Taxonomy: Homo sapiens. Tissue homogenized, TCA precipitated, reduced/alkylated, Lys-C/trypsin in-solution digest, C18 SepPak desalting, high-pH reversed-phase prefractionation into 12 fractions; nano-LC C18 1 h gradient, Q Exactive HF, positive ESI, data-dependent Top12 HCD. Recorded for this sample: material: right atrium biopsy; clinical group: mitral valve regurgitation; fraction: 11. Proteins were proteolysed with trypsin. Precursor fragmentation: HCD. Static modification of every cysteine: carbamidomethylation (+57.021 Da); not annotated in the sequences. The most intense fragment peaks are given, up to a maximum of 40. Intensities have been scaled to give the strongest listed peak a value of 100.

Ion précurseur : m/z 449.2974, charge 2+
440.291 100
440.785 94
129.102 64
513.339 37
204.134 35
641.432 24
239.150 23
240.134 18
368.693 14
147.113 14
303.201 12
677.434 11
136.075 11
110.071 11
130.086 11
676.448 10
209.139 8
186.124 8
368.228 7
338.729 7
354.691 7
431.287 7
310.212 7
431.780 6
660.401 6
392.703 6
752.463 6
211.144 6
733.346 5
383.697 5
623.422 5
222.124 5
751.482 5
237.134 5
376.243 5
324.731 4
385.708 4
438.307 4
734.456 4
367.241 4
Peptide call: QKKPLVGK - 99%
Modifications: none
Precursor mass error: -0.5 ppm
Explained intensity: 81%
Source protein: Large ribosomal subunit protein uL4 (RPL4, P36578)
Location: 392-399
Taxon: Homo sapiens
Neutral mass: 896.580 Da
Fragment ions:
ion	m/z
y1	147.113
y2	204.134
y3	303.201
y5	513.339
y6	641.432
b7	751.482
b7++	376.243
y1-H2O	129.102
y1-NH3	130.086
y2-H2O	186.124
b2-H2O	239.150
b2-NH3	240.134
b3-H2O	367.241
b3-NH3	368.228
b6-H2O	676.448
b6-NH3	677.434
b6-H2O++	338.729
b7-NH3	734.456
precursor-H2O++	440.291
precursor-NH3++	440.785
internal PL	211.144
internal PLV	310.212
internal KPLV	438.307